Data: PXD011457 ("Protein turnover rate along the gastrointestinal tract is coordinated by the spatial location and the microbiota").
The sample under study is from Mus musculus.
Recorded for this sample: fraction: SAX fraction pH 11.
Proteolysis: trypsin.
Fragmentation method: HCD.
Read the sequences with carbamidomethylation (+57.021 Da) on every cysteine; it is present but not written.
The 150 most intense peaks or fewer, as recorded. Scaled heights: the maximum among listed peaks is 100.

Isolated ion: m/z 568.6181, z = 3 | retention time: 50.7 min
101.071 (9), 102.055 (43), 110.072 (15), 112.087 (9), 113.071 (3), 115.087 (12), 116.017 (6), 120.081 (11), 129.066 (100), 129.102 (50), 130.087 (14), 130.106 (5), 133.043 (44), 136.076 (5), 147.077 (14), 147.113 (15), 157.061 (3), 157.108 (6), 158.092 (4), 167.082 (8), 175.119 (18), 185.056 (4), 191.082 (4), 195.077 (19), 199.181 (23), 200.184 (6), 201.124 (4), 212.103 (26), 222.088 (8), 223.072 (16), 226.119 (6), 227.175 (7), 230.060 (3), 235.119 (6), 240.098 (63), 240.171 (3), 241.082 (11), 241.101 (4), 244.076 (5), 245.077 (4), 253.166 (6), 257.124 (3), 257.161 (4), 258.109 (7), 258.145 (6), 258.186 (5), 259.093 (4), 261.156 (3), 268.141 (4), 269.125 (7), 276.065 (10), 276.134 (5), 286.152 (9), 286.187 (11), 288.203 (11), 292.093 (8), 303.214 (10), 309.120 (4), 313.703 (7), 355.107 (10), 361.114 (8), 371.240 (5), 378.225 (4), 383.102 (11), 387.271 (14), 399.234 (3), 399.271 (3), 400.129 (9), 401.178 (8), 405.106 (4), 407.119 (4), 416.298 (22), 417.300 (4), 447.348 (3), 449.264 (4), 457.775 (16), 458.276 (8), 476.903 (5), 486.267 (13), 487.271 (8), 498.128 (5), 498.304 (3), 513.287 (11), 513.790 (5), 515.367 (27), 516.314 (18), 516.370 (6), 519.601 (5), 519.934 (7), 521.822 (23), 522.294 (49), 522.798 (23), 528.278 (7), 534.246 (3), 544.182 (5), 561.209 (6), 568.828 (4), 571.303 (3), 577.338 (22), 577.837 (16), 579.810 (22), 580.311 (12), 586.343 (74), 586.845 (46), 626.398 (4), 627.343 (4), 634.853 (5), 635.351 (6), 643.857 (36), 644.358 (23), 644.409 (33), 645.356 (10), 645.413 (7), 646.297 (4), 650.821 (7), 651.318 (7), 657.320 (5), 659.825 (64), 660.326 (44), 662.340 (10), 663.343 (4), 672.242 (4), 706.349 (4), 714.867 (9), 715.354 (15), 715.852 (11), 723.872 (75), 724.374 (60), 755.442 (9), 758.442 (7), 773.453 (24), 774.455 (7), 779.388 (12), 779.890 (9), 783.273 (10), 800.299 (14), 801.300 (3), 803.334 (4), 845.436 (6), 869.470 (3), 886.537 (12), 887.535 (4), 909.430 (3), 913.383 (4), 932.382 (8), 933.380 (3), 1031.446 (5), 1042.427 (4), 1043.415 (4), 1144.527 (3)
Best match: EQCDERIEEVIRK
Probability correct: 99%
PTMs: only the fixed ones; Calculated mass: 1702.8308 Da; Matched intensity: 53%; Protein: Golgi membrane protein 1 (Golm1, Q91XA2); Location: 168-180; Taxon: Mus musculus; Observed mass: 1702.832 Da; Stretches of unproven order: E1-Q2
Identified fragments:
imm Q	101.071
a1	102.055
imm R-NH3	112.087
y1-H2O	129.102
y1-NH3	130.087
y1-H2O isotope	130.106
imm C(cam)	133.043
y1	147.113
b2-H2O	240.098
b2-NH3	241.082
b2-H2O isotope	241.101
int(DE)	245.077
b2	258.109
y4²⁺	258.186
int(EE)	259.093
int(ER-H2O)	268.141
int(CD)	276.065
int(ER)	286.152
y2-NH3	286.187
y2	303.214
y5-H2O²⁺	313.703
y6-H2O²⁺	378.225
int(ERI)	399.234
y3-NH3	399.271
b3-H2O	400.129
int(DER)	401.178
int(CDE)	405.106
y3	416.298
y3 isotope	417.300
int(EVIR)	498.304
y4	515.367
y4 isotope	516.370
y8²⁺	521.822
int(ERIE)	528.278
int(CDER)	561.209
y9-H2O²⁺	577.338
y9-H2O²⁺ isotope	577.837
y9²⁺	586.343
y9²⁺ isotope	586.845
y5-H2O	626.398
y10-H2O²⁺	634.853
y10-H2O²⁺ isotope	635.351
y10²⁺	643.857
y10²⁺ isotope	644.358
y5	644.409
y5 isotope	645.413
y11-H2O²⁺	714.867
y11-NH3²⁺	715.354
y11-NH3²⁺ isotope	715.852
y11²⁺	723.872
y11²⁺ isotope	724.374
y6-H2O	755.442
y6	773.453
y6 isotope	774.455
y12-NH3²⁺	779.388
y12-NH3²⁺ isotope	779.890
b6-H2O	800.299
b6-H2O isotope	801.300
y7	886.537
y7 isotope	887.535
b7-H2O	913.383
b8-H2O	1042.427
b8-NH3	1043.415